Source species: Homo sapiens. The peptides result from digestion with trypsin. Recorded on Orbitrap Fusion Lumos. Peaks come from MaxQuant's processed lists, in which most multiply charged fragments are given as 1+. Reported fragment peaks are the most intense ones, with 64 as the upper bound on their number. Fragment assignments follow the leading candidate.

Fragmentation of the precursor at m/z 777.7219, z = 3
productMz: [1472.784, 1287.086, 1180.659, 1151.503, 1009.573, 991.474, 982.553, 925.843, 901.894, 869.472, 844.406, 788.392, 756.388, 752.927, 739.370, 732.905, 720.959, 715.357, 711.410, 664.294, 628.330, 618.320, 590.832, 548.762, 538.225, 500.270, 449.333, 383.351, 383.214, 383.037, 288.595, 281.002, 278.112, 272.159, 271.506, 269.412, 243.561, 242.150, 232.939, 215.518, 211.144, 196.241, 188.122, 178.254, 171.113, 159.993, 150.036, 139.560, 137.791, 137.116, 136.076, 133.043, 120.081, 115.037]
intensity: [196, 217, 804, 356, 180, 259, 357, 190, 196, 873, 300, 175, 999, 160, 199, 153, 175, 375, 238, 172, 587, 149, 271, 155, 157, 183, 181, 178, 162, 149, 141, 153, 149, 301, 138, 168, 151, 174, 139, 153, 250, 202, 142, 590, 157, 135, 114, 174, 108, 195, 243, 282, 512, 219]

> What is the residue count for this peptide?
Number of residues: 20.

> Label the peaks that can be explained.
272.159: y2 +SR[Label:13C(6)15N(4)]
500.270: y4 +LD
628.330: y5 +Q
756.388: y6 +Q
869.472: y7 +L
982.553: y8 +I
1180.659: y10 +PT
590.832: y10 2+
171.113: b2 +IG
715.357: b7
844.406: b8 +E
991.474: b9 +F
1151.503: b10 +C[Carbamidomethyl]
242.150: internal LQ
120.081: Imm-F
133.043: Imm-C(cam)

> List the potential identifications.
IGSSELQEFC[Carbamidomethyl]PTILQQLDSR[Label:13C(6)15N(4)], probability 99%